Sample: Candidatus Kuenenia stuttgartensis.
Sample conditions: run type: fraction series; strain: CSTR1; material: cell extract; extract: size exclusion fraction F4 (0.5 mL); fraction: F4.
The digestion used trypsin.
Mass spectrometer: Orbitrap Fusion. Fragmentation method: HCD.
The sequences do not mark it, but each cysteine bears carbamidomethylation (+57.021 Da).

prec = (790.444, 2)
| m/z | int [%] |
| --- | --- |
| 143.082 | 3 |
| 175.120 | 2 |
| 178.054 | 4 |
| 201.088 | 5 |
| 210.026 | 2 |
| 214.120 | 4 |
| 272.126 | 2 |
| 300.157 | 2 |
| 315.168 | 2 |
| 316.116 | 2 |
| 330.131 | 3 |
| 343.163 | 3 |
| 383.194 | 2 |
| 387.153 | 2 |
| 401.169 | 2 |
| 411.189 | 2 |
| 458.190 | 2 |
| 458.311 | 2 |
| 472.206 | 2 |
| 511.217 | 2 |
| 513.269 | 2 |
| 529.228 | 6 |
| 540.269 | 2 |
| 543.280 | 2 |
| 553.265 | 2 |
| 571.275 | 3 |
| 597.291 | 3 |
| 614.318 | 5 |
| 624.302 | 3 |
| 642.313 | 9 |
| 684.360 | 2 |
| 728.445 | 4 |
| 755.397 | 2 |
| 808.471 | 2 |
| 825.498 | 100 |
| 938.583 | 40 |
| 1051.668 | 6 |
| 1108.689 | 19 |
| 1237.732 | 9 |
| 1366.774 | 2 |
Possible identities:
1. AAAEEGILPGGGVGLIR (almost certain)
PTMs: none
Calculated mass: 1578.8730 Da
Matched intensity: 90%
Cleavages seen: 10 of 16
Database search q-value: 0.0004
From protein: Chaperonin GroEL (groEL, Q1PZK4)
Protein positions: 405-421
Taxon: Kuenenia stuttgartiensis
Precursor neutral mass: 1578.873 Da
Order not shown by the fragments: G10-V13, G14-I16
Explained peaks:
b2 143.08
y1 175.12
internal-AE 201.09
b3 214.12
internal-AAE 272.13
internal-EGI 300.16
a4 315.17
internal-EEG 316.12
internal-AEE 330.13
b4 343.16
internal-AEEG 387.15
internal-AAEE 401.17
y4 458.31
b5 472.21
b6-H2O 511.22
b6 529.23
a7 614.32
b7-H2O 624.30
b7 642.31
y8 728.45
b8 755.40
y9-NH3 808.47
y9 825.50
y10 938.58
y11 1051.67
y12 1108.69
y13 1237.73
y14 1366.77